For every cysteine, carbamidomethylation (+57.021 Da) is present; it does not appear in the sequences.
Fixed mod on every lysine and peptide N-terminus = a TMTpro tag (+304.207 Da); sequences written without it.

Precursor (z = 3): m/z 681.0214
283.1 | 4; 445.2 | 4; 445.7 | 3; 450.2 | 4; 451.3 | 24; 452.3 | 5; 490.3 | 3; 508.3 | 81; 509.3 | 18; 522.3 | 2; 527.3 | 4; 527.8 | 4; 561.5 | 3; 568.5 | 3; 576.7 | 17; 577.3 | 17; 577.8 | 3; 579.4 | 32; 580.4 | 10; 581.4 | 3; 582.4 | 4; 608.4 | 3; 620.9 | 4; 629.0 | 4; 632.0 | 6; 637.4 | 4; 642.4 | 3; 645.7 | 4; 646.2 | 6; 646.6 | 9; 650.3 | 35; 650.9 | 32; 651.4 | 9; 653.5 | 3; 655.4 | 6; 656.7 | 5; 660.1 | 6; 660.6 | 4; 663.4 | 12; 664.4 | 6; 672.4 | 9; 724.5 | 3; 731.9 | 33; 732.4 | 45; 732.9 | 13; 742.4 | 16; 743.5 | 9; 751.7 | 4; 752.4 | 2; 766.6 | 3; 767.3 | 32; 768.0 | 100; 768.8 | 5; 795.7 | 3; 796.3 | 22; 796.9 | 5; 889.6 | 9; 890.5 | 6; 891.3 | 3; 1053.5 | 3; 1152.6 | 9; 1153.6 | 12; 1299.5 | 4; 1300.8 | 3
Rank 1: DAFGGDADVFYAGK [0.99]
PTMs: only the fixed ones
Calculated monoisotopic mass: 2040.0450 Da
Explained intensity: 50%
Bonds covered: 7 of 13
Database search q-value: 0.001
Source protein: Diaminopimelate decarboxylase (lysA, A0A291QFJ8)
Protein positions: 83-96
Order taken from the database: D1-G5, D6-D8
Matched peaks:
y5^2	445.2
y1	451.3
y1 M+1	452.3
y2	508.3
y2 M+1	509.3
b8^2	527.3
y3-H2O	561.5
b9^2	576.7
y3	579.4
y3 M+1	580.4
b10^2	650.3
b11^2	731.9
y4	742.4
y4 M+1	743.5
b5	752.4
b12^2	767.3
b13^2	796.3
y5	889.6
y5 M+1	890.5
b8	1053.5
b9	1152.6
b10	1299.5

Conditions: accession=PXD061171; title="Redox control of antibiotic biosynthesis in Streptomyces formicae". The sample under study is from Streptomyces formicae. Sample details: material: whole-cell biomass; medium: SFM agar; time: 5 days growth. The enzyme used for digestion was trypsin. Note that the data were acquired on Orbitrap Eclipse with CID fragmentation. The fragment scans are low resolution (about ±0.5 m/z).